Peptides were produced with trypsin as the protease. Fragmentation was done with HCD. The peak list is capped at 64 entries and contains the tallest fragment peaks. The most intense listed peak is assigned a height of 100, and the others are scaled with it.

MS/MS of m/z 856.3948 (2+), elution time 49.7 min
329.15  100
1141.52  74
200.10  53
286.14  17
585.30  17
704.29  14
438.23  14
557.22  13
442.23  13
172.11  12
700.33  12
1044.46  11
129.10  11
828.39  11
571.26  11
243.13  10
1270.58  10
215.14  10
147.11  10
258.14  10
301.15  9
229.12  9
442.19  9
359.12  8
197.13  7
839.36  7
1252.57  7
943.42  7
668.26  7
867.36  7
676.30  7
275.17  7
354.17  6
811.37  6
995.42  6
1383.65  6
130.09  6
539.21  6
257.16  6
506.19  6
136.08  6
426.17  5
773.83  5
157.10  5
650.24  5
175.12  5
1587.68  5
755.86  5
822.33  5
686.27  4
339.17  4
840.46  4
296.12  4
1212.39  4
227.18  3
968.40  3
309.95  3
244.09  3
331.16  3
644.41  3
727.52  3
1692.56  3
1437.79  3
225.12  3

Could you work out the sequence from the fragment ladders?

The precursor appears at m/z 856.3948 with charge 2+; its neutral mass is 1710.775 Da.

The y series is read from the C-terminus and starts from water plus a proton (19.018):
y1 147.11: +128.09 = K
y2 275.17: +128.06 = Q
y3 438.23: +163.06 = Y
y4 585.30: +147.07 = F
y5 700.33: +115.03 = D
y6 828.39: +128.06 = Q
y7 943.42: +115.03 = D
y8 1044.46: +101.04 = T
y9 1141.52: +97.06 = P
y11 1383.65: +242.13 = a gap that may be E + L/I, or K + N (this step gives no order)
Between the last y ion and the whole peptide (MH+): 328.13 = a gap that this step does not resolve

Starting from a proton (1.007), the b series reads from the N-terminus:
b2 200.10: +199.09 = a gap that may be A + Q (this step gives no order)
b3 329.15: +129.05 = E
b4 442.23: +113.08 = L/I

Across the two ladders, b 442.23 to the complement of y 1141.52: 129.04 = E

Reading, N- to C-terminus: [199.09 Da]ELEPTDQDFYQK (unresolved stretches are given as masses). Each L may be isoleucine.

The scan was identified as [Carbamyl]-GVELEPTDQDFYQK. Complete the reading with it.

199.09: [Carbamyl]-GV, 199.096 by calculation
Its calculated mass is 1710.774 Da, and the precursor gives 1710.775.

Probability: 0.99
Identified fragments:
129.10  y1-H2O
130.09  y1-NH3
136.08  imm(Y)
147.11  y1
172.11  a2
200.10  b2
215.14  internal EL-CO
225.12  internal EL-H2O
229.12  internal VE
243.13  internal EL
244.09  internal DQ
257.16  y2-H2O
258.14  y2-NH3
275.17  y2
301.15  a3
329.15  b3
359.12  internal DQD
426.17  internal DFY
438.23  y3
442.19  internal PTDQ
442.23  b4
506.19  internal DQDF
557.22  internal PTDQD
585.30  y4
700.33  y5
704.29  internal PTDQDF
811.37  y6-NH3
828.39  y6
943.42  y7
995.42  b9-NH3
1044.46  y8
1141.52  y9
1383.65  y11